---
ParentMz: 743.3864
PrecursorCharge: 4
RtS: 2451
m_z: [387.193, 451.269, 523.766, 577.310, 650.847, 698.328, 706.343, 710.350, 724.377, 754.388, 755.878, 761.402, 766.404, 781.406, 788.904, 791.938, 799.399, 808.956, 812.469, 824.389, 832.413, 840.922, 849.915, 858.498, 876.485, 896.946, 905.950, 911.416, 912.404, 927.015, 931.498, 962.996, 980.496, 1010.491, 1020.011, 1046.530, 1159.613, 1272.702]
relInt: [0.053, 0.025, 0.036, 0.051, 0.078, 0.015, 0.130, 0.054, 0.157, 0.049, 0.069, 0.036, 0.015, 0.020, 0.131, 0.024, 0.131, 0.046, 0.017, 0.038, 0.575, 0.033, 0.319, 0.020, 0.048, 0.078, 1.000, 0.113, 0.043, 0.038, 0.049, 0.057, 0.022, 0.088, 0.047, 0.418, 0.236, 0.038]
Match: DGYGRLVLGDIITSVN(deam)GTKVSNGSDLYR
Match confidence: high
Modifications: deamidation on N16
Elemental formula: C128H208N36O45
Calculated monoisotopic mass: 2969.5094 Da
Error: +2.4 ppm
Intensity explained: 44%
Backbone bonds with an ion: 13 of 27
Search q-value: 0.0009
Order taken from the database: D1-V7, L8-G9, N16-K19, G23-D25, L26-R28
Explained peaks:
y3	451.269
b10 2+	523.766
y13 2+	706.343
y6	710.350
b22 3+	754.388
y14 2+	755.878
b7	761.402
y15 2+	799.399
y7	824.389
y16-H2O 2+	840.922
y16 2+	849.915
y8	911.416
b9	931.498
y18 2+	962.996
y9	1010.491
b10	1046.530
b11	1159.613
b12	1272.702

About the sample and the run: The origin of the sample is Arabidopsis thaliana. Experimental condition: material: rosette leaf, StrepTactin affinity eluate. Digested with trypsin. MS used: Q Exactive.